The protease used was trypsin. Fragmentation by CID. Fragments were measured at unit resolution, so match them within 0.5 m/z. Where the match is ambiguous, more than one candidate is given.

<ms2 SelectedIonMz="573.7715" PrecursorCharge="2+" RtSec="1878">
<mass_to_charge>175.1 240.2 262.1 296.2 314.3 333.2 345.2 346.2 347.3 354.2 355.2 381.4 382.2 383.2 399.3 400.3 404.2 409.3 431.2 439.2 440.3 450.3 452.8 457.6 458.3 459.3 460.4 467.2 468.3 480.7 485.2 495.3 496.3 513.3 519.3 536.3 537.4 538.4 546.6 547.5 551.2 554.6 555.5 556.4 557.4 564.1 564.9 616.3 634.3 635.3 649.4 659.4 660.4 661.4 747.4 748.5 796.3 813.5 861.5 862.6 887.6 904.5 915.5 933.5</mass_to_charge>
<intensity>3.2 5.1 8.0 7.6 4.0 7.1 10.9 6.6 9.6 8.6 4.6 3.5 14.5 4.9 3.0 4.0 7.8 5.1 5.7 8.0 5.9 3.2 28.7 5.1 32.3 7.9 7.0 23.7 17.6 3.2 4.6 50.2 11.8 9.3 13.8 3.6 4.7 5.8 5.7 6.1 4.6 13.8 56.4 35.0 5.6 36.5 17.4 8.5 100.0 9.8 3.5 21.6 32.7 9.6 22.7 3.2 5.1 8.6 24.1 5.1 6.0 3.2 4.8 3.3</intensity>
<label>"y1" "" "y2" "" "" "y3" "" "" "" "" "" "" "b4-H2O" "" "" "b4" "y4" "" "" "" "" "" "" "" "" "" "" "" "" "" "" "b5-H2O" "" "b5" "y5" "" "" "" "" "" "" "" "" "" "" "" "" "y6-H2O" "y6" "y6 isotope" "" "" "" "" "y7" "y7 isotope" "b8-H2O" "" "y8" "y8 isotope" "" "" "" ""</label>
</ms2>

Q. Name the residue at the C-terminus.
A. It is arginine (R).

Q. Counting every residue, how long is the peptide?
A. 11 residues long.

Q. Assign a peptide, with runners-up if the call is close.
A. EGVNIDDAASR
Confidence in the match: 0.99
Alternatives: none close

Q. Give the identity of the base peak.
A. At m/z 634.3 the ion is y6, which denotes the last 6 residues (DDAASR), charge 1+.

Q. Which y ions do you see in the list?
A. y1, y2, y3, y4, y5, y6, y7 and y8.

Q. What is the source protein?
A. Uncharacterized protein (SAMN02745229_01479, A0A1M5YH12, Butyrivibrio fibrisolvens), residues 59 to 69.

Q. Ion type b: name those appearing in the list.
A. b4 and b5.